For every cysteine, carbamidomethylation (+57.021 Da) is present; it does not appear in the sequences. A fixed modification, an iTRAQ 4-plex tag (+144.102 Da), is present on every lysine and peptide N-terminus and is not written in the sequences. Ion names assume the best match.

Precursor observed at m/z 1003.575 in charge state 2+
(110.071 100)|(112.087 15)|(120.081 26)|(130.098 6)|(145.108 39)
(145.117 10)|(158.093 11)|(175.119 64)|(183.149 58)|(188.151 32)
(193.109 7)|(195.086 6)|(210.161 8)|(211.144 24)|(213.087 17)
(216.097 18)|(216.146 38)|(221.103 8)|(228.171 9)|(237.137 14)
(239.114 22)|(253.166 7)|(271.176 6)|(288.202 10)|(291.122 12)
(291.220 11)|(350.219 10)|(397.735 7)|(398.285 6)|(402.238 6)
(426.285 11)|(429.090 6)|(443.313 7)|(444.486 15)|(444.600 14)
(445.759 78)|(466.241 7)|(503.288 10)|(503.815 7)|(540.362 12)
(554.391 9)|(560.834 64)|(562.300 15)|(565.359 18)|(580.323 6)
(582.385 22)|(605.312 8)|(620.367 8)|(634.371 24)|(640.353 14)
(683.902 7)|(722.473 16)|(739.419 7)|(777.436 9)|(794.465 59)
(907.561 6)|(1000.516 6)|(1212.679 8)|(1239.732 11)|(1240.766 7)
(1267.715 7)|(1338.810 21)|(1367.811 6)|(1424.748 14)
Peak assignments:
110.071  H immonium
112.087  R-NH3 immonium
120.081  F immonium
145.108  intact tag
158.093  y1-NH3
175.119  y1
183.149  internal PI-CO
188.151  a1
211.144  internal PI
213.087  internal PD
216.097  internal TN
216.146  b1
221.103  internal HT-H2O
237.137  internal VH
239.114  internal HT
271.176  y2-NH3
288.202  y2
398.285  a3
402.238  y3
426.285  b3
466.241  internal HTNL
503.288  y4
503.815  b8^2+
554.391  a4
560.834  b9^2+
565.359  b4-NH3
582.385  b4
634.371  b10^2+
640.353  y5
683.902  b11^2+
739.419  y6
777.436  b6-NH3
794.465  b6
907.561  b7
1000.516  y8
1212.679  y10
1239.732  a10
1267.715  b10
1424.748  y12
ID: APIRPDIVNFVHTNLR (99%)
Calculated mass: 2005.1343 Da
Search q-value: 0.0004
Source protein: Large ribosomal subunit protein uL4 (RPL4, P36578)
Location: 30-45
Organism: Homo sapiens
Order not fixed by the main ion series: P2-I3, P5-D6

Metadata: organism=Homo sapiens. Recorded for this sample: strain: HCT116; material: cells; health: colorectal cancer; itraq mix: metastatic clone (116, 117) vs non-metastatic parent clone (114, 115). Digestion of the proteins employed trypsin. Measured on LTQ Orbitrap Velos.